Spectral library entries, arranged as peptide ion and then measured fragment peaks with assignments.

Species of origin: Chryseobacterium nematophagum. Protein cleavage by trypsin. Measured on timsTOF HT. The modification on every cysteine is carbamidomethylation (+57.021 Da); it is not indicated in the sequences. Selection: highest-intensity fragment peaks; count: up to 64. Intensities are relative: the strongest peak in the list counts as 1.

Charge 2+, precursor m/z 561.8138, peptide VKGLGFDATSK
327.201/0.03
335.193/0.05 y3
370.281/0.04
388.220/0.02 y4-H2O
406.227/0.07 y4
406.239/0.03
479.760/0.01
488.248/0.02
494.265/0.03
502.241/0.02
503.265/0.03
509.775/0.02
512.243/0.01
512.258/0.01
521.258/0.06 y5
531.276/0.01
533.269/0.03
544.292/0.02
553.298/0.03 precursor-NH3 2+
559.260/0.02
601.324/0.01
616.279/0.02
616.317/0.01
618.317/0.03
631.285/0.02
643.274/0.02
644.305/0.04
661.324/0.02
662.316/0.02
666.372/0.03
666.395/0.02
668.323/0.05 y6
668.339/0.02
689.360/0.02
707.326/0.02
713.326/0.02
717.394/0.02 b7
725.347/0.31 y7
726.338/0.05
731.332/0.02
772.392/0.02
790.410/0.04
820.420/0.02 y8-H2O
829.428/0.02
829.442/0.01
838.430/0.14 y8
838.452/0.02
851.437/0.01
859.413/0.04
859.431/0.04
862.440/0.03
877.437/0.07 y9-H2O
877.448/0.07
889.477/0.02 b9
895.422/0.01
895.453/1.00 y9
905.416/0.01
994.515/0.02
1006.527/0.08 y10-NH3
1023.538/0.06
1023.547/0.46 y10
1121.465/0.02
1121.490/0.03
1122.616/0.35 precursor
How sure: 99%

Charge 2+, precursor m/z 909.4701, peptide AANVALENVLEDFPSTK
257.126/0.22 b3
328.199/0.33 a4
356.193/0.77 b4
427.226/0.29 b5
427.236/0.24
432.247/1.00 y4
456.245/0.12 int LENV
459.240/0.31
495.292/0.23
523.292/0.48 b6-NH3
537.308/0.12
540.312/0.45 b6
579.299/0.16
579.317/0.58 y5
583.359/0.21
599.314/0.11
652.331/0.32 b7-NH3
669.363/0.16 b7
694.340/0.48 y6
697.385/0.23
697.400/0.26
783.391/0.13 b8
791.392/0.19
794.388/0.19
810.471/0.14
823.384/0.58 y7
825.385/0.16
837.445/0.13
839.065/0.19
839.768/0.14
853.475/0.14
865.441/0.43 b9-NH3
882.473/0.70 b9
900.452/0.20 precursor-H2O 2+
900.954/0.54 precursor-NH3 2+
928.481/0.11
936.467/0.97 y8
995.539/0.13
995.559/0.16 b10
1035.536/0.38 y9
1131.565/0.12 y10-H2O
1139.627/0.14
1148.541/0.15
1149.547/0.15
1149.563/0.19
1149.584/0.63 y10
1238.620/0.14
1278.621/0.80 y11
1301.661/0.27
1337.680/0.22
1386.698/0.15 b13
1391.704/0.47 y12
1444.723/0.22 y13-H2O
1462.738/0.44 y13
1462.755/0.22
1499.748/0.27
1564.804/0.27
1674.861/0.19
1691.851/0.21
1781.947/0.19
1782.888/0.13
1816.364/0.29
1818.958/0.85
1819.923/0.62
How sure: 99%

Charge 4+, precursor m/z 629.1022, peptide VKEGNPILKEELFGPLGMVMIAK
334.179/0.07
341.219/0.09
344.201/0.07 int VMI
419.177/0.08 int GMVM
442.239/0.06
462.276/0.35 y4
482.256/0.06
501.275/0.07
504.273/0.08
508.260/0.06
518.286/0.18
528.285/0.09 b5
557.274/0.08
561.338/0.13 y5
583.326/0.07
603.305/0.09
611.310/0.09
611.359/0.07
623.335/0.09
625.326/0.11 b6
638.359/0.08
661.888/0.10
662.378/0.07
671.308/0.07
675.874/0.19
675.890/0.15 b12 2+
684.343/0.08
692.360/0.08
692.381/0.12 y6
704.368/0.08
705.354/0.09
707.379/0.11
710.418/0.08 a7
716.918/0.06
718.366/0.09
738.408/0.19 b7
741.401/0.22
745.357/0.08
749.403/1.00 y7
763.930/0.12
801.439/0.15
812.461/0.10
817.447/0.16 b15-H2O 2+
823.492/0.08
840.473/0.09
851.496/0.07 b8
851.513/0.08
864.488/0.07
912.006/0.06
914.482/0.07
959.542/0.35 y9
1014.573/0.13
1131.560/0.07
1237.678/0.28 b11
1257.563/0.09
1257.622/0.13
1294.686/0.12
1330.747/0.14
1339.720/0.10
1379.803/0.07
1441.767/0.14
1536.857/0.20 b14-H2O
1554.851/0.48 b14
2516.111/0.12
How sure: 99%

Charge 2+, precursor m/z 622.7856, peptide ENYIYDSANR
244.091/0.03 b2
278.115/0.01 int NY
344.126/0.06
361.152/0.08
389.146/0.07 b3-H2O
407.156/0.12 b3
408.166/0.01
430.203/0.01 y4-NH3
447.233/0.16 y4
456.227/0.01
457.196/0.02
457.212/0.07
474.230/0.01
475.220/0.04
483.242/0.01
501.235/0.02 y8 2+
502.233/0.02 b4-H2O
503.225/0.01
506.237/0.01
520.238/0.03 b4
520.250/0.01
544.244/0.01 y5-H2O
556.241/0.01
562.255/0.08
562.259/0.24 y5
616.653/0.01
655.830/0.01
665.295/0.01 b5-H2O
707.306/0.06 y6-H2O
725.305/0.03
725.323/1.00 y6
727.313/0.02
756.402/0.01
804.403/0.01
820.406/0.01
829.412/0.01
829.422/0.02
831.913/0.01
835.417/0.01
838.396/0.09
838.407/0.23 y7
848.398/0.01
982.493/0.02
1001.470/0.17 y8
1017.488/0.02
1019.471/0.01
1034.555/0.01
1037.473/0.08
1037.491/0.02
1226.537/0.03
1243.589/0.02
1244.622/0.07
1245.563/0.02
1247.529/0.01
How sure: 99%